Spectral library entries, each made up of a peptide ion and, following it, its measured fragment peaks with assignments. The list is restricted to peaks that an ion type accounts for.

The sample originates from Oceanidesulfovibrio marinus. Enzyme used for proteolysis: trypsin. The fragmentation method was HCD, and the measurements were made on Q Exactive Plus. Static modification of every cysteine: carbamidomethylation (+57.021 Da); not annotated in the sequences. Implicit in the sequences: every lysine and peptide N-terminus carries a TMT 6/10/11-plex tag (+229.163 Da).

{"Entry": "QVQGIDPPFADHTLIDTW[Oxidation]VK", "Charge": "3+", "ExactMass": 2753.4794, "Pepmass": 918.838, "x": [110.071, 230.170, 358.228, 376.275, 457.296, 475.343, 528.244, 585.355, 642.377, 665.303, 677.419, 679.385, 755.461, 767.896, 778.466, 809.414, 818.420, 853.458, 865.954, 870.487, 874.965, 893.492, 912.832, 934.001, 943.006, 989.021, 1006.576, 1119.661, 1220.710, 1357.769, 1397.724], "rel": [14, 15, 11, 24, 9, 10, 10, 6, 4, 6, 6, 5, 8, 5, 18, 4, 10, 3, 4, 100, 4, 19, 9, 12, 52, 3, 14, 11, 9, 4, 5], "annotation": ["imm H", "whole tag", "b1+", "y1+", "b2+", "y2+", "internal-PPFAD", "b3+", "b4+", "internal-PPFADH", "y3+", "y9++", "b5+", "b12++", "y4+", "b13-H2O++", "b13++", "b6-NH3+", "b14-H2O++", "b6+", "b14++", "y5+", "p-H2O+++", "y14-H2O++", "y14++", "b16++", "y6+", "y7+", "y8+", "y9+", "b11+"]}
Posterior probability: 0.90